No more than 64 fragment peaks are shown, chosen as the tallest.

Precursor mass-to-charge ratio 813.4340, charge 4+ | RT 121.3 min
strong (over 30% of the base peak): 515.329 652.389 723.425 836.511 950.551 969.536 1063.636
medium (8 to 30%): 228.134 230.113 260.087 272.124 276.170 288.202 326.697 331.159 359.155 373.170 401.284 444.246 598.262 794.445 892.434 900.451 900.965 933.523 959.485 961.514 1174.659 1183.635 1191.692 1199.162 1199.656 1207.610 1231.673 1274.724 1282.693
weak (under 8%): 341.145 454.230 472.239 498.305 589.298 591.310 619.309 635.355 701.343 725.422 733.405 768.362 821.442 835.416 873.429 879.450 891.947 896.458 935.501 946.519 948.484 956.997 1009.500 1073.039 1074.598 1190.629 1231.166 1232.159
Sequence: LSDGVFKPDTFHGLK[+43.0058]NLM[+15.9949]QLNLAHNILR - medium, 65% / LSDGVFK[+43.0058]PDTFHGLKNLM[+15.9949]QLNLAHNILR - very low, 20%
The fragments leave the site open.
Protein's organism: Homo sapiens
Ion assignments for the leading candidate:
228.134	internal NL
260.087	internal SDG
272.124	internal DGV
276.170	internal FK
288.202	y2
326.697	y5++
359.155	internal SDGV
373.170	b4
401.284	y3
444.246	a5
454.230	b5-H2O
472.239	b5
498.305	y4-NH3
515.329	y4
591.310	a6
598.262	internal PDTFH
619.309	b6
635.355	y5-NH3
652.389	y5
701.343	b13++
723.425	y6
836.511	y7
891.947	b16-NH3++
900.451	b16++
933.523	y8-NH3
948.484	b17-NH3++
950.551	y8
956.997	b17++
959.485	b9
1063.636	y9
1174.659	y10-NH3
1191.692	y10
1274.724	y11-CH4SO

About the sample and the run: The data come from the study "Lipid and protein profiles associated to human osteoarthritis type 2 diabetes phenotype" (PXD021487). The origin of the sample is Homo sapiens. Conditions of this sample: material: cartilage tissue; clinical group: osteoarthritis; extract: tryptic peptide digest. The sample was digested using trypsin. The fragmentation method was HCD, and the measurements were made on Q Exactive.